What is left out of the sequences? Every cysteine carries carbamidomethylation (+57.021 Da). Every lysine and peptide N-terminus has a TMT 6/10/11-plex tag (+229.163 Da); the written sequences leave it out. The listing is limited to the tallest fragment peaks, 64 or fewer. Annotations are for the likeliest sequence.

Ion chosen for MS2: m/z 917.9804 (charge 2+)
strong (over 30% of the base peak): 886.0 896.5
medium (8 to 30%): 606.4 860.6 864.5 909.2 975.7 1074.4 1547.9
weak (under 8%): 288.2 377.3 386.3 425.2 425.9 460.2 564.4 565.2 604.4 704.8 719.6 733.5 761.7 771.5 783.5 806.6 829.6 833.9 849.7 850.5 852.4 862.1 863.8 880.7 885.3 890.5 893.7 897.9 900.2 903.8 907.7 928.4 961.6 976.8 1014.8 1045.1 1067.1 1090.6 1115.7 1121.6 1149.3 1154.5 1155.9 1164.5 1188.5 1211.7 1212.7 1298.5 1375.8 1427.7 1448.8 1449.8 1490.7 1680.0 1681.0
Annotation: 288.2 [y2] | 386.3 [y3-NH3] | 460.2 [y4] | 604.4 [a4] | 860.6 [b6] | 909.2 [p-H2O 2+] | 961.6 [b7] | 975.7 [y9] | 976.8 [y9 13C] | 1074.4 [b8] | 1090.6 [y10] | 1375.8 [b11] | 1490.7 [y14] | 1547.9 [b13]
Sequences that fit:
1) DLSSIDTLSVDGDIR (near certain)
Elemental formula: C74[13C]4H132N19[15N]O30
Error: -3.3 ppm
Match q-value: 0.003
Protein: Galectin-8 (Lgals8, Q9JL15)
Residues: 295-309
Protein's organism: Mus musculus

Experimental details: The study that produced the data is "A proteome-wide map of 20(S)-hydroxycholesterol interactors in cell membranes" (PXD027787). The specimen is from Mus musculus. The sample: strain: NIH3T3; material: cell lysate; extract: biotinylated 20(S)-hydroxycholesterol probe pulldown; method: TMT10plex labelling, real-time search. Digestion: trypsin. The fragments were produced by CID. MS2 resolution: low (0.5 m/z tolerance).